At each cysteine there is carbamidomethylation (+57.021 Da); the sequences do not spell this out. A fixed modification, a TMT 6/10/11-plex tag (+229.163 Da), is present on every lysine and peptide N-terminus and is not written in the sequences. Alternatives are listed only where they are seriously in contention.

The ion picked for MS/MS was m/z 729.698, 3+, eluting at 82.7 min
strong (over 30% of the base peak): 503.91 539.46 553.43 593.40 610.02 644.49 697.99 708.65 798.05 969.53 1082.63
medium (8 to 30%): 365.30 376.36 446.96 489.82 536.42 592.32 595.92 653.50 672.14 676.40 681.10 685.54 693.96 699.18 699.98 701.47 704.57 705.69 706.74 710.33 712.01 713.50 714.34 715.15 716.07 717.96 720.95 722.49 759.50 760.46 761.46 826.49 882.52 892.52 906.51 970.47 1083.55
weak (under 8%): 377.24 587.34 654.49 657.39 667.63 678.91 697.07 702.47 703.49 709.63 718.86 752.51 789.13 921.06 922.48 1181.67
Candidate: ASGFHYNVLSCEGCK (0.99)
Modifications: only the fixed ones
Theoretical neutral mass: 2186.0654 Da
Matched peaks: 365.30 (b_5 2+), 376.36 (y_1), 377.24 (y_1 13C), 446.96 (b_6 2+), 503.91 (b_7 2+), 536.42 (y_2), 553.43 (b_8 2+), 592.32 (b_4), 593.40 (y_3), 610.02 (b_9 2+), 644.49 (b_10-H2O 2+), 653.50 (b_10 2+), 701.47 (a_5), 720.95 (y_10-H2O 2+), 722.49 (y_4), 789.13 (b_12-H2O 2+), 798.05 (b_12 2+), 826.49 (b_13 2+), 882.52 (y_5), 892.52 (b_6), 906.51 (b_14 2+), 969.53 (y_6), 970.47 (y_6 13C), 1082.63 (y_7), 1083.55 (y_7 13C), 1181.67 (y_8)

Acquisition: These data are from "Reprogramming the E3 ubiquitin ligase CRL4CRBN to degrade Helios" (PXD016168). The sample under study is from Homo sapiens. The study develops small-molecule molecular glues that reprogram the CRL4-CRBN E3 ligase to degrade the Treg transcription factor Helios. Global proteomics in Jurkat cells treated with DMSO (triplicate) or 1 µM of compound ALV1 or ALV2 for 4 hours assesses degradation selectivity, with all conditions multiplexed in one TMT 11-plex pool analysed as 24 fractions. Experimental condition: run type: fraction series; strain: Jurkat; material: cells; health: T-cell acute lymphoblastic leukemia cell line; time: 4 hours; tmt channels: vehicle (DMSO) x3, ALV1 1 µM, ALV2 1 µM; fraction: 21. Protease for the digest: trypsin. MS/MS on Orbitrap Fusion Lumos, fragmentation by CID. The fragment scans are low resolution (about ±0.5 m/z).